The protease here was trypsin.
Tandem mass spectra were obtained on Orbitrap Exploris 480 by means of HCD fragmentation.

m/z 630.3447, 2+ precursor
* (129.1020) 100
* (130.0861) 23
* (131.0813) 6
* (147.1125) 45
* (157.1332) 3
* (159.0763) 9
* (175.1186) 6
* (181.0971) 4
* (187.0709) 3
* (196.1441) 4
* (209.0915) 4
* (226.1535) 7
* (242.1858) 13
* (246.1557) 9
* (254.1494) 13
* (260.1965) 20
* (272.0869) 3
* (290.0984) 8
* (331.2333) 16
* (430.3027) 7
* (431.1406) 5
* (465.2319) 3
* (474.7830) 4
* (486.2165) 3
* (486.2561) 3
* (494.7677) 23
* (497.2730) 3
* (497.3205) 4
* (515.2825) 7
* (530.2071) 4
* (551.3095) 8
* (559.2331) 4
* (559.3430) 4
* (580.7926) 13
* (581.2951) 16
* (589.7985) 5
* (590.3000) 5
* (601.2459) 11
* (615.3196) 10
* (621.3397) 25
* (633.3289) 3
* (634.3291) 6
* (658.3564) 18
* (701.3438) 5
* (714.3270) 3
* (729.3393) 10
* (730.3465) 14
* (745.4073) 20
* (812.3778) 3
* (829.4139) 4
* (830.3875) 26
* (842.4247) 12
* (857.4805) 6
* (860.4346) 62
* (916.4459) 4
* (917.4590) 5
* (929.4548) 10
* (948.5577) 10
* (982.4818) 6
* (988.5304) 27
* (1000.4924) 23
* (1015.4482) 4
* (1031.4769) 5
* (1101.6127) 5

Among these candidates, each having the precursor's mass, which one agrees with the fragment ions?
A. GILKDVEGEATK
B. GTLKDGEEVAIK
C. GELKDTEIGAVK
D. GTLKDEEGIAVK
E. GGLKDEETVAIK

B, sequence GTLKDGEEVAIK. The b and y ions that match come to 1 for A, 18 for B, 2 for C, 11 for D and 9 for E.

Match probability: 0.99
Fragment assignments:
y1-H2O: 129.10
y1-NH3: 130.09
a2: 131.08
y1: 147.11
b2: 159.08
int GE: 187.07
y2-H2O: 242.19
b3-H2O: 254.15
y2: 260.20
y3: 331.23
y4: 430.30
int DGEE: 431.14
b9++: 465.23
y9-NH3++: 486.26
y9++: 494.77
b5-H2O: 497.27
b5: 515.28
y10++: 551.31
y5: 559.34
precursor-H2O++: 621.34
b7: 701.34
y7: 745.41
b8-H2O: 812.38
b8: 830.39
y8-H2O: 842.42
y8: 860.43
b9: 929.45
b10-H2O: 982.48
y9: 988.53
b10: 1000.49
y10: 1101.61